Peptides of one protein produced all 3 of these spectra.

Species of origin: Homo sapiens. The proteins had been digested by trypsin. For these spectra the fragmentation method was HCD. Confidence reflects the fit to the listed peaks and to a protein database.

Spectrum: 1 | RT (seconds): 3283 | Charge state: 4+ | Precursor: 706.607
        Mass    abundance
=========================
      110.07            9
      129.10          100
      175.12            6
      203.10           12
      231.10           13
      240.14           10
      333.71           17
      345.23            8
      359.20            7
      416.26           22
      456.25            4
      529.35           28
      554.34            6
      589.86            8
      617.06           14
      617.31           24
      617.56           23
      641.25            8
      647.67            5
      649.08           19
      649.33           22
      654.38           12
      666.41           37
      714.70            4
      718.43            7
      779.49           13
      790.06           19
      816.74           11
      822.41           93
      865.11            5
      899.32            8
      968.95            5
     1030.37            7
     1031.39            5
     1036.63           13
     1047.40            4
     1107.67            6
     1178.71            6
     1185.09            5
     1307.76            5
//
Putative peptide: TEKPPESDDEEMKEAAGSLLHLAGIR
Certainty: firm
Fragment assignments: 175.12 = y1, 345.23 = y3, 416.26 = y4, 529.35 = y5, 666.41 = y6, 333.71 = y6++, 779.49 = y7, 1036.63 = y10, 1107.67 = y11, 554.34 = y11++, 1178.71 = y12, 589.86 = y12++, 1307.76 = y13, 654.38 = y13++, 718.43 = y14++, 714.70 = y20+++, 790.06 = y22+++, 822.41 = y23+++, 617.06 = y23++++, 865.11 = y24+++, 649.08 = y24++++, 231.10 = b2, 359.20 = b3, 456.25 = b4, 203.10 = a2, 641.25 = internal-PPESDD, 110.07 = immonium H, 617.31 = y23++++ iso1, 617.56 = y23++++ iso2, 649.33 = y24++++ iso1

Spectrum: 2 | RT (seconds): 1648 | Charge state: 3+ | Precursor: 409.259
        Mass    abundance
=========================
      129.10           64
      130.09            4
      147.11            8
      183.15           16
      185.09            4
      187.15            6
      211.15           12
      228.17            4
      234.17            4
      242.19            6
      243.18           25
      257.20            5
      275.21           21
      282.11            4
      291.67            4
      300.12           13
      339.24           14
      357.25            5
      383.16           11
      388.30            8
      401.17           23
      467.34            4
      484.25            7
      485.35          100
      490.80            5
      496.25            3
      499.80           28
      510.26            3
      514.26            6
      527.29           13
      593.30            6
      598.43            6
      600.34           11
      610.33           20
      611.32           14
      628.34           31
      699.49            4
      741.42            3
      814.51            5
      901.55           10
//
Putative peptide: KVPSDTLPLKK
Certainty: firm
Fragment assignments: 147.11 = y1, 275.21 = y2, 388.30 = y3, 485.35 = y4, 243.18 = y4++, 598.43 = y5, 699.49 = y6, 814.51 = y7, 901.55 = y8, 499.80 = y9++, 228.17 = b2, 527.29 = b5, 628.34 = b6, 741.42 = b7, 129.10 = y1-H2O, 130.09 = y1-NH3, 257.20 = y2-H2O, 467.34 = y4-H2O, 490.80 = y9-H2O++, 211.15 = b2-NH3, 510.26 = b5-NH3, 610.33 = b6-H2O, 611.32 = b6-NH3, 600.34 = a6, 185.09 = internal-PS, 242.19 = internal-LK, 282.11 = internal-PSD-H2O, 300.12 = internal-PSD, 339.24 = internal-PLK, 401.17 = internal-PSDT, 514.26 = internal-PSDTL

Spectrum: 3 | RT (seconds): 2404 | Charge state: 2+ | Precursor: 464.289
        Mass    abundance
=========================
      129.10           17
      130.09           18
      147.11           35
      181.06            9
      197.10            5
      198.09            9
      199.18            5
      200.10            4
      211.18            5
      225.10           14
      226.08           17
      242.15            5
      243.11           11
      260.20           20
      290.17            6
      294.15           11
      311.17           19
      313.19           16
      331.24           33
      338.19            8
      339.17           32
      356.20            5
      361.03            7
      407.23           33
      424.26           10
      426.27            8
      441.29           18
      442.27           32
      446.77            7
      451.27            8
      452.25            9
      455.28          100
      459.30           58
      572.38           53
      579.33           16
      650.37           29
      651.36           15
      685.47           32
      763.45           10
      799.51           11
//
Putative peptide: QNLIQALK
Certainty: firm
Fragment assignments: 147.11 = y1, 260.20 = y2, 331.24 = y3, 459.30 = y4, 572.38 = y5, 685.47 = y6, 799.51 = y7, 243.11 = b2, 356.20 = b3, 129.10 = y1-H2O, 130.09 = y1-NH3, 441.29 = y4-H2O, 442.27 = y4-NH3, 225.10 = b2-H2O, 226.08 = b2-NH3, 338.19 = b3-H2O, 339.17 = b3-NH3, 451.27 = b4-H2O, 452.25 = b4-NH3, 579.33 = b5-H2O, 650.37 = b6-H2O, 763.45 = b7-H2O, 455.28 = precursor-H2O++, 200.10 = internal-QA, 242.15 = internal-IQ, 313.19 = internal-IQA, 426.27 = internal-LIQA

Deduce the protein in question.
Forkhead box protein N3 (FOXN3, O00409).

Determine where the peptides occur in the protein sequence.
QNLIQALK (197-204), KVPSDTLPLKK (429-439), TEKPPESDDEEMKEAAGSLLHLAGIR (442-467).

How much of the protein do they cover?
Out of 490 residues, 45; that is 9%.